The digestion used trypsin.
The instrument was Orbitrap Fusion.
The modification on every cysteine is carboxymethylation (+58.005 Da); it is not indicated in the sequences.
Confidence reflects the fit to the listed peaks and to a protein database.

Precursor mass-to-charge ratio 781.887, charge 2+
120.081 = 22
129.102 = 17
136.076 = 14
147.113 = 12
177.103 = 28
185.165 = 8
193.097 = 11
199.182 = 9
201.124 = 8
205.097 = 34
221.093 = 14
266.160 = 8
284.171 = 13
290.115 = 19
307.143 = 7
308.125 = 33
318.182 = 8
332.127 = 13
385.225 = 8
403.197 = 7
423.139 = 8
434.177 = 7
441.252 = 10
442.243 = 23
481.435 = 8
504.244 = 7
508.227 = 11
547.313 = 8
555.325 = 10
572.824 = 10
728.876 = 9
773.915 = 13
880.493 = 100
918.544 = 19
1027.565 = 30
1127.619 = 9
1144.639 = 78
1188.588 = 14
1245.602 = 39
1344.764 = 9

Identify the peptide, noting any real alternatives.
GFLGCFPDIIGTHK
Match probability: 99%
Other candidates: nothing close

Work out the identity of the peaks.
| m/z | ion |
|---|---|
| 880.493 | y8+ |
| 1245.602 | y11+ |
| 205.097 | b2+ |
| 1027.565 | y9+ |
| 177.103 | a2+ |
| 442.243 | y4+ |
| 120.081 | immonium F |
| 129.102 | y1-H2O+ |
| 1188.588 | y10+ |
| 332.127 | internal-LGC |
| 284.171 | y2+ |
| 147.113 | y1+ |
| 555.325 | y5+ |
| 318.182 | b3+ |
| 385.225 | y3+ |

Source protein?
Sorting nexin-9 (SNX9, Q9Y5X1), residues 498 to 511.

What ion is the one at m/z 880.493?
m/z 880.493 is due to y8+, that is, the last 8 residues (PDIIGTHK), charge 1+.

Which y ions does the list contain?
y1, y2, y3, y4, y5, y8, y9, y10 and y11.

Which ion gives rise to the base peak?
The ion y8+ gives the peak at m/z 880.493; it corresponds to the last 8 residues (PDIIGTHK), charge 1+.